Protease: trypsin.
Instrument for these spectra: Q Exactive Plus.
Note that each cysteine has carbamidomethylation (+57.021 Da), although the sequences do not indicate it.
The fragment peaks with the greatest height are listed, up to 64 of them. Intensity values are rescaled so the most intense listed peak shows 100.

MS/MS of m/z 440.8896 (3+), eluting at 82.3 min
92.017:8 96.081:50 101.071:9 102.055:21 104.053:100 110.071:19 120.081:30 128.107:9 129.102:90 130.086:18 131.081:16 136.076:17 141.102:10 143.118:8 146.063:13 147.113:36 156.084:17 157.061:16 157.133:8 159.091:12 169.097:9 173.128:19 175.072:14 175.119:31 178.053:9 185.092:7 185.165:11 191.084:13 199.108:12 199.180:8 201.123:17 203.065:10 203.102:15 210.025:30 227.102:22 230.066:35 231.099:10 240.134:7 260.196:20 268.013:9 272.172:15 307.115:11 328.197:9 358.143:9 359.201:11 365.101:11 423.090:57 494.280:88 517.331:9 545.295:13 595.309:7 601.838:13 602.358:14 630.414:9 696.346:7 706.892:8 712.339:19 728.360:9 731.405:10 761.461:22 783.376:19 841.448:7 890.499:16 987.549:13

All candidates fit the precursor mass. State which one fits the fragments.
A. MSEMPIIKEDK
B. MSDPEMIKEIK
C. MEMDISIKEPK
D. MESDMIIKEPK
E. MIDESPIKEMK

Candidate B, MSDPEMIKEIK. How many b and y ions does each candidate match? 2 for A, 9 for B, 2 for C, 2 for D and 2 for E.

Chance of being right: 0.99
Assignments:
m/z 102.055: immonium E
m/z 104.053: immonium M
m/z 129.102: y1-H2O
m/z 130.086: y1-NH3
m/z 147.113: y1
m/z 191.084: a2
m/z 260.196: y2
m/z 358.143: internal-PEM
m/z 494.280: y8++
m/z 517.331: y4
m/z 595.309: y10++
m/z 630.414: y5
m/z 728.360: internal-PEMIKE
m/z 761.461: y6
m/z 890.499: y7
m/z 987.549: y8